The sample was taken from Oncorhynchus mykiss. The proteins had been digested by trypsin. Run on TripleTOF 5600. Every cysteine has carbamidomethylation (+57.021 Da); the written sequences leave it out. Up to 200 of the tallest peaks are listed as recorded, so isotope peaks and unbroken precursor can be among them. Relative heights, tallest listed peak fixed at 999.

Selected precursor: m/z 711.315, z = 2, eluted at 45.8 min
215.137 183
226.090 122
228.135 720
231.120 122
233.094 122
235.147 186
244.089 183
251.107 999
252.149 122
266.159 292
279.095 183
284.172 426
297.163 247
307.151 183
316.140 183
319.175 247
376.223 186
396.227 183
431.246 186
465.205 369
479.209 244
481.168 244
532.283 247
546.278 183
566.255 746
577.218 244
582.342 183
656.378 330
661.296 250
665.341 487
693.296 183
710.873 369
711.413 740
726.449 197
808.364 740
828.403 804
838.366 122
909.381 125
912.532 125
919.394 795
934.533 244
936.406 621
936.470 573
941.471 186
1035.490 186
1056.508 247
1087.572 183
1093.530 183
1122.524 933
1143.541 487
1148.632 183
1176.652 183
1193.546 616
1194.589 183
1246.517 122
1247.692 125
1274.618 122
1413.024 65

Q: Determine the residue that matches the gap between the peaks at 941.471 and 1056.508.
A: Spacing 115.037 -> aspartate (D), residue mass 115.027.

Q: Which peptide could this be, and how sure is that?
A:
* DYSDLYVTSACK - 99%

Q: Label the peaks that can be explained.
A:
| m/z | ion |
|---|---|
| 251.107 | a2 |
| 279.095 | b2 |
| 376.223 | LYV internal |
| 465.205 | y4 |
| 566.255 | y5 |
| 665.341 | y6 |
| 828.403 | y7 |
| 838.366 | b7-H2O |
| 941.471 | y8 |
| 1056.508 | y9 |
| 1143.541 | y10 |

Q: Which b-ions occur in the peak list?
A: b2.

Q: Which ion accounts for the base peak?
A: The ion a2 accounts for m/z 251.107: the first 2 residues (DY), charge 1+, minus CO.

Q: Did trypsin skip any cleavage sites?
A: Zero.